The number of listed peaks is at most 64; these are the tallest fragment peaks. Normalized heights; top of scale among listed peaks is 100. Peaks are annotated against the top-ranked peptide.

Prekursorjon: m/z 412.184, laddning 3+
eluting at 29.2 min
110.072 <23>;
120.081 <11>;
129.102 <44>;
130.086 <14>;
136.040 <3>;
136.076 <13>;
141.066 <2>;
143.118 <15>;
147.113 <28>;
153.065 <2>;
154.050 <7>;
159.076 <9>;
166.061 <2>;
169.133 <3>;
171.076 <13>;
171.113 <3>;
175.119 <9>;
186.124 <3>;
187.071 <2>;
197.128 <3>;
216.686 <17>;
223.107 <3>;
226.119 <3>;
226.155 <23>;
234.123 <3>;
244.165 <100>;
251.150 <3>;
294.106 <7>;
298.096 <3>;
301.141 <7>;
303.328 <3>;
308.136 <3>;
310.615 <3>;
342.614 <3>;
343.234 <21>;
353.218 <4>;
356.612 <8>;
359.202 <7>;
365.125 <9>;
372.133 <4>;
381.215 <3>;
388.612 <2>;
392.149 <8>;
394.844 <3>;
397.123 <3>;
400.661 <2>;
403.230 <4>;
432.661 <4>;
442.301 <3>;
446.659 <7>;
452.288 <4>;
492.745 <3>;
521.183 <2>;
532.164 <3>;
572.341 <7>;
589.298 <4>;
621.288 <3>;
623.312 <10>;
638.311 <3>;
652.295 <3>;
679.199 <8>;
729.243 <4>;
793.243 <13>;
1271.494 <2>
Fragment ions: {"147.113": "y1 +K", "244.165": "y2 +P", "343.234": "y3 +V", "442.301": "y4 +V", "372.133": "b3 +SM[Oxidation]H", "532.164": "b4 +C[Carbamidomethyl]", "679.199": "b5 +M[Oxidation]", "793.243": "b6 +N", "397.123": "b6^2", "446.659": "b7^2 +V", "129.102": "y1-18", "130.086": "y1-17", "226.155": "y2-18", "171.076": "b2-64", "308.136": "b3-64", "729.243": "b6-64", "388.612": "b6-17^2", "169.133": "int VP-28", "197.128": "int VP", "298.096": "int HC[Carbamidomethyl]", "521.183": "int C[Carbamidomethyl]M[Oxidation]NV", "110.072": "imm. H"}
Suggested sequence: SM[Oxidation]HC[Carbamidomethyl]M[Oxidation]NVVPK (99%)
Elemental formula: C49H83N15O16S3; Theoretical neutral mass: 1233.5304 Da; Share of listed intensity explained: 60%; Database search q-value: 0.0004

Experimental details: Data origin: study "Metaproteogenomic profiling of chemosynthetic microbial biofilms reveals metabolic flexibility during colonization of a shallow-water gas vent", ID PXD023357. Conditions of this sample: organism: microbial mat metagenome (Epsilon- and Gammaproteobacteria); material: filamentous microbial biofilm; setting: shallow-water marine gas vent, about 3 m depth; extract: total protein, Laemmli buffer and urea, in-gel trypsin digest; method: label-free nanoLC-MS/MS, C18, Q Exactive HF, data-dependent acquisition. Proteins were cut into peptides with trypsin.